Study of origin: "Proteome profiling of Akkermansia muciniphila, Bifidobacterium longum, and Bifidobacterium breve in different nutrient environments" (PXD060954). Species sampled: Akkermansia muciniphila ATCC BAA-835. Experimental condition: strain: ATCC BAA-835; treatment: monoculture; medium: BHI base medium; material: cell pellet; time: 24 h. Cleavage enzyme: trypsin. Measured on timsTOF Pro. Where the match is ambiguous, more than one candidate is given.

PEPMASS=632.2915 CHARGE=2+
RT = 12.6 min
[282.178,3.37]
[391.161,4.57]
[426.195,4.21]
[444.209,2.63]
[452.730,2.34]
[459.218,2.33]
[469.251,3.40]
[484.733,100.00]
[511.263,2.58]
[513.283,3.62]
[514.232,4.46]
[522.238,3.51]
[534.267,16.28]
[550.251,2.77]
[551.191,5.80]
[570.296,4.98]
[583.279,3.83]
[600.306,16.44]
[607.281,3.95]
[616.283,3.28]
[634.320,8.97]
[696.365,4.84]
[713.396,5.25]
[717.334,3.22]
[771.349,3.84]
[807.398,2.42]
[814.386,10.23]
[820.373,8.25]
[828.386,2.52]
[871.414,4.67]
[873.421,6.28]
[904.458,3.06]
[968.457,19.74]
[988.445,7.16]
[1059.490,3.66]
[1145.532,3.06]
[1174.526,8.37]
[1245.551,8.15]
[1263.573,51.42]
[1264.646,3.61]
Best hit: FGADC(cam)IRPEQA
Posterior probability: 99%
Modifications: carbamidomethylation on C5
Molecular formula: C53H82N16O18S
Calculated mass: 1262.5714 Da
Precursor mass error: -2.3 ppm
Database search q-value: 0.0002
Stretches of unproven order: F1-G2, E9-Q10
Annotated peaks:
1263.573 → p
600.306 → y5
1174.526 → b10
820.373 → b7
988.445 → y8
873.421 → y7
551.191 → b5
713.396 → y6
696.365 → y6-NH3
391.161 → b4
426.195 → y4-H2O
583.279 → y5-NH3
1059.490 → y9
550.251 → y10-NH3^2
444.209 → y4
511.263 → int(RPEQ)
459.218 → b8^2